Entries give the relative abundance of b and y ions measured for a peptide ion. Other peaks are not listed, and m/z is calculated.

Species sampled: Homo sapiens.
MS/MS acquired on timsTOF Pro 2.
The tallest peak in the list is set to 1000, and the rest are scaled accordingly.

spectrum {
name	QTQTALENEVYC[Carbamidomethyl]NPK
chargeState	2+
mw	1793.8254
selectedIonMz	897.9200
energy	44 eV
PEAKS
358.172(950) b3
459.220(900) b4
518.239(820) y4
681.302(596) y5
780.371(522) y6
909.413(776) y7
1023.456(1000) y8
1152.499(484) y9
1265.583(373) y10
1336.620(565) y11
}

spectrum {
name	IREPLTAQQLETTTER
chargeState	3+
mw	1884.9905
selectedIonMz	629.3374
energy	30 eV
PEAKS
270.192(44) b2
304.156(341) y5^2
355.713(583) b6^2
391.232(964) b7^2
399.235(518) b3
455.261(924) b8^2
496.288(225) b4
506.257(522) y4
519.291(369) b9^2
553.278(470) y9^2
575.833(490) b10^2
607.305(1000) y5
609.372(623) b5
710.420(643) b6
736.347(948) y6
781.457(755) b7
849.431(261) y7
909.515(526) b8
977.490(635) y8
1037.574(108) b9
1150.658(229) b10
1176.585(394) y10
}

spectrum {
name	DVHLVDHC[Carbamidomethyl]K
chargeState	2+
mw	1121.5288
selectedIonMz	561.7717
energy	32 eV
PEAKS
307.143(708) y2
352.162(1000) b3
444.202(372) y3
465.246(511) b4
559.229(702) y4
564.314(654) b5
658.298(984) y5
679.341(245) b6
771.382(654) y6
816.400(388) b7
908.441(638) y7
}

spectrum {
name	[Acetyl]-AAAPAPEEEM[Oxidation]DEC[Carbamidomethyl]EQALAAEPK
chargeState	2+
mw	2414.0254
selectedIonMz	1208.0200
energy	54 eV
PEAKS
244.166(1000) y2
373.208(789) y3
444.245(753) y4
515.282(753) y5
628.366(521) y6
699.404(535) y7
827.462(542) y8
956.505(556) y9
1116.535(514) y10
1360.605(366) y12
1636.683(63) y14
}

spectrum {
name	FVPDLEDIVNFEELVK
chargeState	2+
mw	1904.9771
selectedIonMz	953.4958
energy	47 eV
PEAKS
572.308(1000) b5
764.419(374) y6
816.377(871) b7
878.462(211) y7
977.530(483) y8
1090.614(667) y9
1205.641(524) y10
1334.684(313) y11
1562.795(585) y13
1659.848(326) y14
}

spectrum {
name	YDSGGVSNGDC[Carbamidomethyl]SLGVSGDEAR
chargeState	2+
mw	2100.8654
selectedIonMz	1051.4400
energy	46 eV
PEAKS
547.247(984) y5
579.241(569) b6
634.279(569) y6
733.348(1000) y7
790.369(561) y8
952.364(967) b10
990.485(415) y10
1150.516(967) y11
1322.564(195) y13
1523.639(285) y15
}